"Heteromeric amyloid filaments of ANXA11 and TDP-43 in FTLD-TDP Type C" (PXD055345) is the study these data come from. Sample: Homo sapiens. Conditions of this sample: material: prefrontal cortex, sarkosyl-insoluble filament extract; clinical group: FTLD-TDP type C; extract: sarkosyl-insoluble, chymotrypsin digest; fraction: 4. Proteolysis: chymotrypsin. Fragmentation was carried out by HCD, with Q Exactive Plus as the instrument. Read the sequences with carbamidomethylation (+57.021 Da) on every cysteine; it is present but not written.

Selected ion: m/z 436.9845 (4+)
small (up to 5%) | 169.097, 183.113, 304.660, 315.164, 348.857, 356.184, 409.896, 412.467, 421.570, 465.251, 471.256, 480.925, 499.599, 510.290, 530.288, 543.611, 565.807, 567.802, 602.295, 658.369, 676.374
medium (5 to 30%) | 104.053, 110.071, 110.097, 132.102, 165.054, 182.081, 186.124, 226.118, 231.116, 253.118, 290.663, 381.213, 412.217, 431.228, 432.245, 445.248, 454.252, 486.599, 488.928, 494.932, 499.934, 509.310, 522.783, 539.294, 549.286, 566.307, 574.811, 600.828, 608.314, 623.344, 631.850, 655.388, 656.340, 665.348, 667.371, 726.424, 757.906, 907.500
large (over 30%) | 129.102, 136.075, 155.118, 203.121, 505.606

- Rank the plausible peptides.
  VMGKEGVHGGGLNKKAY - 99%

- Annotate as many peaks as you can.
  104.053 imm(M), 110.071 imm(H), 136.075 imm(Y), 182.081 y1, 186.124 GK internal, 203.121 a2, 231.116 b2, 253.118 y2, 315.164 GKE internal, 348.857 y10³⁺, 381.213 y3, 412.217 y16⁴⁺, 412.467 y16⁴⁺+i, 454.252 y9²⁺, 486.599 y14³⁺, 505.606 y15³⁺, 509.310 y4, 522.783 y10²⁺, 549.286 y16³⁺, 600.828 y12²⁺, 602.295 b6, 623.344 y5, 656.340 y13-H2O²⁺, 665.348 y13²⁺, 757.906 y15²⁺, 907.500 y9